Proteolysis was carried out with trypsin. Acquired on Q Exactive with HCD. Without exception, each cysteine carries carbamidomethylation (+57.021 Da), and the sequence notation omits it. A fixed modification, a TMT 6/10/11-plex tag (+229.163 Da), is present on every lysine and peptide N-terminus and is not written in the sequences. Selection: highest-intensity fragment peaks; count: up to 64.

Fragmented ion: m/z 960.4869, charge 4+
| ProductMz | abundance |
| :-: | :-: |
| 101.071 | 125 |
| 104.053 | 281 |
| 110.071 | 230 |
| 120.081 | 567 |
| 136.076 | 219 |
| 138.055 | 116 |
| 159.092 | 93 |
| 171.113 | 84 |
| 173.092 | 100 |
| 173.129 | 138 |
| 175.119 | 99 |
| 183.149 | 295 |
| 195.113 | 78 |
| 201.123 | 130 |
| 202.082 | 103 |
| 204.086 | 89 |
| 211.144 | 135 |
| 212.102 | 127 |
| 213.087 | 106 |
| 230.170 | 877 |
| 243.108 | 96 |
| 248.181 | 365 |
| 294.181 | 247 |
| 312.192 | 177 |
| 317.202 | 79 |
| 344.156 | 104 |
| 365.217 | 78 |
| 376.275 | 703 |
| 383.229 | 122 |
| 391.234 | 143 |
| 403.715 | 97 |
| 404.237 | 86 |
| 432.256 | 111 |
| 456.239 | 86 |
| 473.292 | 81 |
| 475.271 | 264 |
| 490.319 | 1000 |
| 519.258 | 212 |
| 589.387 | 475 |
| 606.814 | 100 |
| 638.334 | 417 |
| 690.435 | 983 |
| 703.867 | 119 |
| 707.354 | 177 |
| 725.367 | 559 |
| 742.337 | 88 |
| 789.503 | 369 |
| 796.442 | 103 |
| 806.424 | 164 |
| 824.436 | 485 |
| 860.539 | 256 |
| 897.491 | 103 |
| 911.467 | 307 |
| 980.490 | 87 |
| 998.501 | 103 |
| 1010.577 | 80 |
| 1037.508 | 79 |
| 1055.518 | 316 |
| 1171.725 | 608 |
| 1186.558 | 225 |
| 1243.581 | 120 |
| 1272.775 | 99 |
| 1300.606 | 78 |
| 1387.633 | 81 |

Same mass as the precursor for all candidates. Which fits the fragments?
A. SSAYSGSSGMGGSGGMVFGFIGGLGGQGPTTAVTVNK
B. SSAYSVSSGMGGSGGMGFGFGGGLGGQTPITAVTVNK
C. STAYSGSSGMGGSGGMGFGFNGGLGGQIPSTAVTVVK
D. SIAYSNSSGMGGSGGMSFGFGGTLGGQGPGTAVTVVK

SSAYSVSSGMGGSGGMGFGFGGGLGGQTPITAVTVNK, listed as B. Ion types: b and y; matched: 11 for A, 21 for B, 2 for C and 2 for D.

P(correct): 0.99
Ion assignments: 101.071 (immonium Q); 104.053 (immonium M); 120.081 (immonium F); 136.076 (immonium Y); 171.113 (int(GL)); 173.092 (int(TA)); 173.129 (int(VT-CO)); 183.149 (int(PI-CO)); 201.123 (int(VT)); 202.082 (int(GGS)); 211.144 (int(PI)); 230.170 (cleaved tag); 243.108 (int(GGQ)); 294.181 (int(TPI-H2O)); 312.192 (int(TPI)); 317.202 (b1); 344.156 (int(GGQT)); 376.275 (y1); 383.229 (int(PITA)); 404.237 (b2); 473.292 (y2-NH3); 475.271 (b3); 490.319 (y2); 589.387 (y3); 638.334 (b4); 690.435 (y4); 707.354 (b5-H2O); 725.367 (b5); 789.503 (y5); 796.442 (a6); 806.424 (b6-H2O); 824.436 (b6); 860.539 (y6); 911.467 (b7); 980.490 (b8-H2O); 998.501 (b8); 1037.508 (b9-H2O); 1055.518 (b9); 1171.725 (y9); 1186.558 (b10); 1243.581 (b11); 1272.775 (y10); 1300.606 (b12); 1387.633 (b13)